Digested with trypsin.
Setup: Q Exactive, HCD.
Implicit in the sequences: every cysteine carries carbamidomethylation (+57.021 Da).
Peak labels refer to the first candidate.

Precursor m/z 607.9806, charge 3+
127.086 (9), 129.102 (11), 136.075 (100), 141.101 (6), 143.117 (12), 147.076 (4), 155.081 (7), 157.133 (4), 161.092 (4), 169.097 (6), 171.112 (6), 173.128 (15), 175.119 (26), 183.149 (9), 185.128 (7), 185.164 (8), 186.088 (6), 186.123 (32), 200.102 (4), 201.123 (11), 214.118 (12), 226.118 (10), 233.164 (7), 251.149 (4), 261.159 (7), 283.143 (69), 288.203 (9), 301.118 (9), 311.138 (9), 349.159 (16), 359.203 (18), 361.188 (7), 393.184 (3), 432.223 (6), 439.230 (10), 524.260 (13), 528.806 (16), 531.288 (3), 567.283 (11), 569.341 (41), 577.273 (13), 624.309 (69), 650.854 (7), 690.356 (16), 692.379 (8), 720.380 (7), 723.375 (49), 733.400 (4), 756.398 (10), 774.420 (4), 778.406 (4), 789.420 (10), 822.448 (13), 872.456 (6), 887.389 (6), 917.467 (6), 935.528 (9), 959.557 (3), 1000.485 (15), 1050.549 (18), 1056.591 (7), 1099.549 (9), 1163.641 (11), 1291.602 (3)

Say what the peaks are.
y1 +R 175.12, y3 +TY 439.23, y4 +Q 567.28, y5 +G 624.31, y6 +V 723.38, y7 +V 822.45, y8 +L 935.53, y9 +D 1050.55, y10 +L 1163.64, y11^2+ +H 650.85, y13^2+ +PN 756.40, b2 +FY 311.14, b7 887.39, b8 +L 1000.49, b9 +V 1099.55, a2 283.14, GQ internal 186.09, HL internal 251.15, PNH internal 349.16, PNHLD internal 577.27, PNHLDL internal 690.36, imm Y 136.08

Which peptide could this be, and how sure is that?
  FYPNHLDLVVGQTYR (0.99)